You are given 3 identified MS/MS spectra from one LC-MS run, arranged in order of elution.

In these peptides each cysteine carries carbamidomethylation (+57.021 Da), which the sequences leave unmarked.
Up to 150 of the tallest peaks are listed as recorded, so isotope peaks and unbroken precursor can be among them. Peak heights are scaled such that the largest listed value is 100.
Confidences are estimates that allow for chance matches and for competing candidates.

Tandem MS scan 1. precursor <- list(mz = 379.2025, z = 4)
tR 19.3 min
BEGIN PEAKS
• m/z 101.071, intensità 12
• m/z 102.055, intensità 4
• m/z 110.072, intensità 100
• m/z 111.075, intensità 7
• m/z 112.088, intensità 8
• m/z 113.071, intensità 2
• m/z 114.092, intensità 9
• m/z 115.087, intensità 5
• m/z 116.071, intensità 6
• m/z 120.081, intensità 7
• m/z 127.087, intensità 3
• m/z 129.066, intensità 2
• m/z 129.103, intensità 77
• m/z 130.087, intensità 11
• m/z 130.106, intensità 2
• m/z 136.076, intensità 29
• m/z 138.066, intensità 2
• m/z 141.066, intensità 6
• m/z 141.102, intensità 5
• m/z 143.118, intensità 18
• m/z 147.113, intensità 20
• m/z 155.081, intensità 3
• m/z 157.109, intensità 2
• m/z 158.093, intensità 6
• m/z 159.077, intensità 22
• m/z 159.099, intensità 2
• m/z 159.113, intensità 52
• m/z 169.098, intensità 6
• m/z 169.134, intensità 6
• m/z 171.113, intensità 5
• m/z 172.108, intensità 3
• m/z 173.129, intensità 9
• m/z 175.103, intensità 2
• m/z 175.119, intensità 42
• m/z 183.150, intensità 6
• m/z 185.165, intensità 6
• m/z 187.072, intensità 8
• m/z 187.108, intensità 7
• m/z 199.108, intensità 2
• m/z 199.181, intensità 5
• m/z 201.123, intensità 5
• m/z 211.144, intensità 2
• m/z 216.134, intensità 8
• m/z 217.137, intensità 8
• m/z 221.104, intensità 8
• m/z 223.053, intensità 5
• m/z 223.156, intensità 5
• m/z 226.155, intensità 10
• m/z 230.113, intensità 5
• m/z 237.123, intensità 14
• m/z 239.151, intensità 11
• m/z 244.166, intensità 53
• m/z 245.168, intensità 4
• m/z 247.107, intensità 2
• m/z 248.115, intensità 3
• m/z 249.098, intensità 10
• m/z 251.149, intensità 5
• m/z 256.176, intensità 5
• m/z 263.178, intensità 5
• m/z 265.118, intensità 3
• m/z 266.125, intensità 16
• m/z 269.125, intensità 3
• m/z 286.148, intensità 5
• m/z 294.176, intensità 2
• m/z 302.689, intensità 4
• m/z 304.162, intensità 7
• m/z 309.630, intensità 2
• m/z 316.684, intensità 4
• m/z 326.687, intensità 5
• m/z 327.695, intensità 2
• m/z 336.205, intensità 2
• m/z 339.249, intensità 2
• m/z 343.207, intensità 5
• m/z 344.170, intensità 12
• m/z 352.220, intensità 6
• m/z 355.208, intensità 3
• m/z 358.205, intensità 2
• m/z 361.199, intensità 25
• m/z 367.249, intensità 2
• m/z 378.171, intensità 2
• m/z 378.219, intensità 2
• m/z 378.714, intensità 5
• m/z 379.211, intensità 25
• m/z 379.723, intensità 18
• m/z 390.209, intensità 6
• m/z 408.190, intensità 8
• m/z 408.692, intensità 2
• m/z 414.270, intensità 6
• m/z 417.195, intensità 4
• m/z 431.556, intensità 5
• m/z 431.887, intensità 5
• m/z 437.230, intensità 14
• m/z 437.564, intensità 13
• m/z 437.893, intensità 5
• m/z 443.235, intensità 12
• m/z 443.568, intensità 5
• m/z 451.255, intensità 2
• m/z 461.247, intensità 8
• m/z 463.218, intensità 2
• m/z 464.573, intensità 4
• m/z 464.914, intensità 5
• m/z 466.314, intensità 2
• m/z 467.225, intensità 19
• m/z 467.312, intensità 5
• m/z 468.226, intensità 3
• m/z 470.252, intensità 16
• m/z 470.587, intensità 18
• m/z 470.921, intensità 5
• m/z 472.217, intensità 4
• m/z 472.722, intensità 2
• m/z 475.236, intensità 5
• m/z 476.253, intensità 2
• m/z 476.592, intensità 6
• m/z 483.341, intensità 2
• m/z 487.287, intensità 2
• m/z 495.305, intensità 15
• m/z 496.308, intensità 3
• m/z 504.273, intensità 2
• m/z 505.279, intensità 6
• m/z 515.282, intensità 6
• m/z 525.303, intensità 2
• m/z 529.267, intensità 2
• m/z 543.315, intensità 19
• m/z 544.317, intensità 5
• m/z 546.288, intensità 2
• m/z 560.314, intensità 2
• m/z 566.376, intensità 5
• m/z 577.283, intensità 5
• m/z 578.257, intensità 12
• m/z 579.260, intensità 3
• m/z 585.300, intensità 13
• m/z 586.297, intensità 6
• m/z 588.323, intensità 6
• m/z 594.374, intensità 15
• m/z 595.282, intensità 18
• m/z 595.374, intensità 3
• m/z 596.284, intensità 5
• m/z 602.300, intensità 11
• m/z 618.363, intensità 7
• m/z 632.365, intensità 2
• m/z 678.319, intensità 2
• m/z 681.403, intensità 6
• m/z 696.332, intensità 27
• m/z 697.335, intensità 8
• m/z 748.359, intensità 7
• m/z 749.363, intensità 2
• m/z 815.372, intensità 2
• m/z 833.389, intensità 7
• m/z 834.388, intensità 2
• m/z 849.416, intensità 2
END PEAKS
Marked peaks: 101.071 imm(Q); 102.055 imm(E); 110.072 imm(H); 111.075 imm(H) 13C; 112.088 imm(R-NH3); 136.076 imm(Y); 157.109 y1-H2O; 158.093 y1-NH3; 159.113 a2; 169.098 b2-H2O; 172.108 b3^2+; 175.119 y1; 187.108 b2; 286.148 y2-H2O; 304.162 y2; 343.207 b3; 379.211 internal LQH; 408.190 y6-H2O^2+; 408.692 y6-H2O^2+ 13C; 417.195 y6^2+; 443.235 y10^3+; 443.568 y10^3+ 13C; 451.255 b8-H2O^2+; 466.314 internal VRPL; 467.225 y3; 468.226 y3 13C; 472.217 y7-H2O^2+; 472.722 y7-H2O^2+ 13C; 476.253 y11^3+; 495.305 internal RPLQ; 496.308 internal RPLQ 13C; 515.282 b9-H2O^2+; 578.257 y4-NH3; 579.260 y4-NH3 13C; 595.282 y4; 596.284 y4 13C; 678.319 y5-H2O; 681.403 b6; 696.332 y5; 697.335 y5 13C; 815.372 y6-H2O; 833.389 y6; 834.388 y6 13C
ID: SVRPLQHTQYER
Confidence in the match: 0.99
Precursor mass error: +0.8 ppm
Precursor neutral mass: 1512.781 Da
Order not fixed by the main ion series: P4-Q6

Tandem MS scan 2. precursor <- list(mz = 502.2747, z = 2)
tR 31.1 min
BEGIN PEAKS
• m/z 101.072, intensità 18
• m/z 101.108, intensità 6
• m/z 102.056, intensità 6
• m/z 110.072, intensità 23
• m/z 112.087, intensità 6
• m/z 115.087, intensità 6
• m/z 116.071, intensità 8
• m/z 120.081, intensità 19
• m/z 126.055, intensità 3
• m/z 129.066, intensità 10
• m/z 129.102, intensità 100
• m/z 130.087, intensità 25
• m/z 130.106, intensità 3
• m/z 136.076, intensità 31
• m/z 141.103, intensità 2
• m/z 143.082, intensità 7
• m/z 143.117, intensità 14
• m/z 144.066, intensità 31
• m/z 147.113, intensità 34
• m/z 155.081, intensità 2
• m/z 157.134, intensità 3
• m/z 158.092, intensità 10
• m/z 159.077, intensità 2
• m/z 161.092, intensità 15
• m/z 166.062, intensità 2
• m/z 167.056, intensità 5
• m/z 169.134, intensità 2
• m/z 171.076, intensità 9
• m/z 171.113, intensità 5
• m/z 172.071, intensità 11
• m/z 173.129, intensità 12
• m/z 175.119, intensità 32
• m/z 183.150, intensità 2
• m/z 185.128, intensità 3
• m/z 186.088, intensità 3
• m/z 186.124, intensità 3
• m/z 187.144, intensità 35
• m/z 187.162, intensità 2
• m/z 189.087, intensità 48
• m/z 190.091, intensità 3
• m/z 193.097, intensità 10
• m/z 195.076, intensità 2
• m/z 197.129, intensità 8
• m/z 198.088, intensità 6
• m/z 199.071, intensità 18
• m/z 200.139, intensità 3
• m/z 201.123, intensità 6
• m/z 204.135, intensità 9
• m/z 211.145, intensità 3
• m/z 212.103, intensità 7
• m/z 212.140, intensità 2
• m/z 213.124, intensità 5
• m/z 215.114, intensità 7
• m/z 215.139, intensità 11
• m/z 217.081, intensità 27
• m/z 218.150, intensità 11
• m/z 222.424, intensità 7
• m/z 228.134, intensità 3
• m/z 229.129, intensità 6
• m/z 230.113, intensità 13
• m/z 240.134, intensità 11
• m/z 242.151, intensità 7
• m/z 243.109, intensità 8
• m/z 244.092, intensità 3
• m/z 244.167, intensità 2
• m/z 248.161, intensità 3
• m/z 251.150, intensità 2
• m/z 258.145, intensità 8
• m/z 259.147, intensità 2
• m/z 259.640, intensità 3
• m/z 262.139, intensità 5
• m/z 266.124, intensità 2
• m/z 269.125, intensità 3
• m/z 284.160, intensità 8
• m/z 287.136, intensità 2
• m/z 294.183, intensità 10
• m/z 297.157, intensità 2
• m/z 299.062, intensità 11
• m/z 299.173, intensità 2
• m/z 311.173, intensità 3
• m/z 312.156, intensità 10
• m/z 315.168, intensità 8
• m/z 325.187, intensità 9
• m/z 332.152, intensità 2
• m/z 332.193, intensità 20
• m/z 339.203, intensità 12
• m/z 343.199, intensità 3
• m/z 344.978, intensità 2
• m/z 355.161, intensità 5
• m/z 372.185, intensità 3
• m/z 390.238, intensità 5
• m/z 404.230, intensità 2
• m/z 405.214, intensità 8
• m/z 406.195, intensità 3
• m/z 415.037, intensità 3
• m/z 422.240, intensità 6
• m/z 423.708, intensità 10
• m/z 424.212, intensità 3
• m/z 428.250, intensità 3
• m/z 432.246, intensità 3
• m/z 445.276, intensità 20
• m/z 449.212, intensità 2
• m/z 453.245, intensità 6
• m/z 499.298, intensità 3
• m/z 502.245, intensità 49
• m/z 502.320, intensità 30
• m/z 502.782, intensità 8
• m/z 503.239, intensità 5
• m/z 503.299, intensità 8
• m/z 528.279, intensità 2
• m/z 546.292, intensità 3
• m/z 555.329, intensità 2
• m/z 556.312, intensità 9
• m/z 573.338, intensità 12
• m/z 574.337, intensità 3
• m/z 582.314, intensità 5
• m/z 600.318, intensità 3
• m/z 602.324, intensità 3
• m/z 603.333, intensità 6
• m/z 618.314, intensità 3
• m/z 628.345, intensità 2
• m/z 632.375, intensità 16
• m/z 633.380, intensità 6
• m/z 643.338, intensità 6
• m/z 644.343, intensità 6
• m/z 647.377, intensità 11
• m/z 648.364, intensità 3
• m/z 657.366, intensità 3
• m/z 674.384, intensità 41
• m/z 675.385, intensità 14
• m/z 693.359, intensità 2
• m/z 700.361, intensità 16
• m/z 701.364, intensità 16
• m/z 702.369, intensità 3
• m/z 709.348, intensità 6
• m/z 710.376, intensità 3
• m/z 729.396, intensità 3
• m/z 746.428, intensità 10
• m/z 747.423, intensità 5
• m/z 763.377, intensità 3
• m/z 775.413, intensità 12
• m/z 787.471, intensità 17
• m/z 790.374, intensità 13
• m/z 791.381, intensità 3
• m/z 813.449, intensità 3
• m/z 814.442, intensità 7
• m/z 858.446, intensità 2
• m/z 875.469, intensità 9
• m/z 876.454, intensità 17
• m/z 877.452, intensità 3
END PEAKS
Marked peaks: 101.072 imm(Q); 101.108 imm(K); 129.102 y1-H2O; 130.087 y1-NH3; 130.106 y1-H2O 13C; 147.113 y1; 189.087 a2; 190.091 a2 13C; 199.071 b2-H2O; 200.139 y2-H2O; 201.123 y2-NH3; 217.081 b2; 218.150 y2; 299.173 internal LNA; 312.156 b3-H2O; 315.168 y3-NH3; 325.187 internal LTQ-H2O; 332.193 y3; 343.199 internal LTQ; 428.250 y4-NH3; 445.276 y4; 556.312 y5-NH3; 573.338 y5; 574.337 y5 13C; 657.366 y6-NH3; 674.384 y6; 675.385 y6 13C; 787.471 y7
ID: DTLTQLNAK
Confidence in the match: 0.90
Precursor mass error: +0.3 ppm
Precursor neutral mass: 1002.535 Da
Order not fixed by the main ion series: D1-T2

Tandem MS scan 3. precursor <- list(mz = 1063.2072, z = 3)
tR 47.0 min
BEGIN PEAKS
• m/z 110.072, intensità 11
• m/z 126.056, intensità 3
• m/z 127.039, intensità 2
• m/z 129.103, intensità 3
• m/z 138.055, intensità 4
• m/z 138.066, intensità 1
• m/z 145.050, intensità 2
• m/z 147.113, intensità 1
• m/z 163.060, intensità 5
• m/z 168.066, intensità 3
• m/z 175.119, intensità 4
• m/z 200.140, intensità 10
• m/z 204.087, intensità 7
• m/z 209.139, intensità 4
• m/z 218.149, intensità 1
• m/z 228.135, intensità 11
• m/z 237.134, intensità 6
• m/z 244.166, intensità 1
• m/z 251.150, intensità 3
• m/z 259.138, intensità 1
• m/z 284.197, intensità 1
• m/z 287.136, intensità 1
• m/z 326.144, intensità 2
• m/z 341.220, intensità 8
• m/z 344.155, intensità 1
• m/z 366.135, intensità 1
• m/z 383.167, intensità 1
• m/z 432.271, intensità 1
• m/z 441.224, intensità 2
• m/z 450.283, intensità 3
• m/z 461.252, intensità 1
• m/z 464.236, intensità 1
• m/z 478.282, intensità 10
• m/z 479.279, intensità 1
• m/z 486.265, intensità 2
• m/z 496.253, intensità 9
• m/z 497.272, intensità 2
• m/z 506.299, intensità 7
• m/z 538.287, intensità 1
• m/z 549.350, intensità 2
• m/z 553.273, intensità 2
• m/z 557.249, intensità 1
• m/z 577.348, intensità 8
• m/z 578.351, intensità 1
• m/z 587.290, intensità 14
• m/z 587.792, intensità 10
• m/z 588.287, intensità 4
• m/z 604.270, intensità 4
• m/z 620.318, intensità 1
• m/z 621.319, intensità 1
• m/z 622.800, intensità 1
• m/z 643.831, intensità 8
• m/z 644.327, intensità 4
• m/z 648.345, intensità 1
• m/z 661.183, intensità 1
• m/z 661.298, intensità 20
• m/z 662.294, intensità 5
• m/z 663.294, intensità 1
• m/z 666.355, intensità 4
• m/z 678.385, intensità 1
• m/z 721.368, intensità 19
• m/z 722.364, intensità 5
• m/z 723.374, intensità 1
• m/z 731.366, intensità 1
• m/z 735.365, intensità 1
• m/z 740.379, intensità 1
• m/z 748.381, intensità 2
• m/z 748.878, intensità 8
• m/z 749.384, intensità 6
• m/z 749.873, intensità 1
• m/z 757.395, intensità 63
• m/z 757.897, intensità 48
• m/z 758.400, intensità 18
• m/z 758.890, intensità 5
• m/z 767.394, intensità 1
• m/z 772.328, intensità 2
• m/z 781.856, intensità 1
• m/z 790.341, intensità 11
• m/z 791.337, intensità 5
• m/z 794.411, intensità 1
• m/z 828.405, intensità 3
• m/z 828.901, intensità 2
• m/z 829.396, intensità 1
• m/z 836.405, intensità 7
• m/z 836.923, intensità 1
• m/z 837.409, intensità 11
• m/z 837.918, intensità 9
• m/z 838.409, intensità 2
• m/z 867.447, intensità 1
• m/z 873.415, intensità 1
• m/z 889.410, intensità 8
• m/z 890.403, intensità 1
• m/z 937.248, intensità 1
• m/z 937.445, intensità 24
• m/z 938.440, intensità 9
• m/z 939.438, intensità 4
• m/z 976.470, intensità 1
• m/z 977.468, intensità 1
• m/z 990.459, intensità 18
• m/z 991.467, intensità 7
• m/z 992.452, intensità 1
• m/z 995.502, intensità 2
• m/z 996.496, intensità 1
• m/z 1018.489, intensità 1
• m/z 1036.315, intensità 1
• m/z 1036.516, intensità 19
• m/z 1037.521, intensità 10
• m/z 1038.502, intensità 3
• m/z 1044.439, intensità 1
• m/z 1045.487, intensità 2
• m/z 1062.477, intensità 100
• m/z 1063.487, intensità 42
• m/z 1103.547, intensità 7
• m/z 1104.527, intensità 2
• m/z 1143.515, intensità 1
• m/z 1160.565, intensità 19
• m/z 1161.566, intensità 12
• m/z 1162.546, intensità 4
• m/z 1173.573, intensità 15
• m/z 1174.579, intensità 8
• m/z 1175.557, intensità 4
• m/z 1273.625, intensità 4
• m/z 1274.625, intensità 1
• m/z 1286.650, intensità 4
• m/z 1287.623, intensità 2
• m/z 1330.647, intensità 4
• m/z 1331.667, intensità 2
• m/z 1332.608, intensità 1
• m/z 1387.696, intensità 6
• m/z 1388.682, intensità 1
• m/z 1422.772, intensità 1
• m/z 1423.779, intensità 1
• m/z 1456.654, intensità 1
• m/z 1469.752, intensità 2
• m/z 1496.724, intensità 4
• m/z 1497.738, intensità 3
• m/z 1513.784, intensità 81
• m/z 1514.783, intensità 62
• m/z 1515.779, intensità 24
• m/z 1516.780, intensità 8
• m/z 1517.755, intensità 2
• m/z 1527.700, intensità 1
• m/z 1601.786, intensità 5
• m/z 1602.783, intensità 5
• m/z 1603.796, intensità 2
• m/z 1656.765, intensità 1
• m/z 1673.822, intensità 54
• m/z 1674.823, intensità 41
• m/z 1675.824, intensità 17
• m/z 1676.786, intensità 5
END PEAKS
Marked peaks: 129.103 y1-H2O; 147.113 y1; 200.140 a3; 218.149 y2; 228.135 b3; 284.197 internal LGL; 287.136 internal GAGT; 341.220 internal GLGL; 604.270 y5; 661.298 y6; 772.328 y7-H2O; 790.341 y7; 828.405 y18-H2O^2+; 828.901 y18-H2O^2+ 13C; 829.396 y18-H2O^2+ 13C2; 837.409 y18^2+; 837.918 y18^2+ 13C; 889.410 y8; 990.459 y9; 991.467 y9 13C; 1103.547 y10; 1160.565 y11; 1161.566 y11 13C; 1387.696 y14; 1673.822 y18; 1674.823 y18 13C; 1675.824 y18 13C2
ID: GGLVGKPAEFTIDTKGAGTGGLGLTVEGPCEAK
Confidence in the match: 0.90
Precursor mass error: -7.3 ppm
Precursor neutral mass: 3186.600 Da
Order not fixed by the main ion series: G1-L3, V4-K15, G16-T19, G20-L22, P29-E31

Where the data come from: The sample analysed here came from Homo sapiens. Experimental condition: material: liver tissue; method: LC-MS/MS, Q Exactive HF. The experiment used HCD for fragmentation.